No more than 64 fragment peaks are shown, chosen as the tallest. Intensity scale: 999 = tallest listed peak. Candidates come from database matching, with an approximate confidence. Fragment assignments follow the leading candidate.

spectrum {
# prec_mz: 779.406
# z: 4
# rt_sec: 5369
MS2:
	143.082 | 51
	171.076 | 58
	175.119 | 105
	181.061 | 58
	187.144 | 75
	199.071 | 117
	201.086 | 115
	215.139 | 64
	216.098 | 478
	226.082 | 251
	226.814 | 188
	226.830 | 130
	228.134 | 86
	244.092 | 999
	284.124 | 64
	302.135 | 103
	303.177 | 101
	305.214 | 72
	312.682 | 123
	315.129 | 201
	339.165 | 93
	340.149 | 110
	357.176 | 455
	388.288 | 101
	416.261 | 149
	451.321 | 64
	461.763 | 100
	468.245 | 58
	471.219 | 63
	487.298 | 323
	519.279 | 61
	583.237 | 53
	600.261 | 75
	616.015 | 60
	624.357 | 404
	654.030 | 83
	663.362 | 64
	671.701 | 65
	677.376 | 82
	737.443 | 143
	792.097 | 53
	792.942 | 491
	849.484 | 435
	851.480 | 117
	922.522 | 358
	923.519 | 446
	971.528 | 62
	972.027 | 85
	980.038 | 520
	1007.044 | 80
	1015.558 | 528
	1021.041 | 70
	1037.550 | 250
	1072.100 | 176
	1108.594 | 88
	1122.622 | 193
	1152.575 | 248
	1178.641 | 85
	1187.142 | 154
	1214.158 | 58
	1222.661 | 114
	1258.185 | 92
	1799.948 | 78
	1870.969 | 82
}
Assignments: [(175.12, "y1 +R"), (303.18, "y2 +Q"), (416.26, "y3 +I"), (487.30, "y4 +A"), (624.36, "y5 +H"), (312.68, "y5++"), (737.44, "y6 +I"), (851.48, "y7 +N"), (922.52, "y8 +A"), (461.76, "y8++"), (1037.55, "y9 +D"), (519.28, "y9++"), (1152.58, "y10 +D"), (792.94, "y11++ +K(+304.21)"), (849.48, "y12++ +L"), (980.04, "y14++ +NF"), (1015.56, "y15++ +A"), (677.38, "y15+++"), (1072.10, "y16++ +L"), (1122.62, "y17++ +T"), (1187.14, "y18++ +E"), (1222.66, "y19++ +A"), (1258.19, "y20++ +A"), (244.09, "b2 +NE"), (357.18, "b3 +L"), (471.22, "b4 +N"), (600.26, "b5 +E"), (971.53, "y14-NH3++"), (1007.04, "y15-NH3++"), (1178.64, "y18-NH3++"), (1214.16, "y19-NH3++"), (226.08, "b2-H2O"), (339.17, "b3-H2O"), (340.15, "b3-NH3"), (583.24, "b5-NH3"), (216.10, "a2"), (143.08, "internal AA"), (187.14, "internal TL-CO"), (201.09, "internal EA"), (215.14, "internal TL"), (228.13, "internal LN"), (284.12, "internal AET-H2O"), (302.14, "internal AET"), (315.13, "internal NEA"), (663.36, "internal K(+304.21)DD"), (305.21, "tag ion"), (972.03, "y14-NH3++ 13C")]
Matches:
- NELNEAAETLANFLK(+304.21)DDANIHAIQR (confidence 0.99)
Formula: C128[13C]7H217N37[15N]2O45
Intensity explained: 84%
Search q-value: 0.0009
Observed mass: 3113.595 Da
Stretches of unproven order: N1-E2, N12-F13

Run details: Enzyme used for proteolysis: trypsin. Instrument used: Orbitrap Fusion Lumos.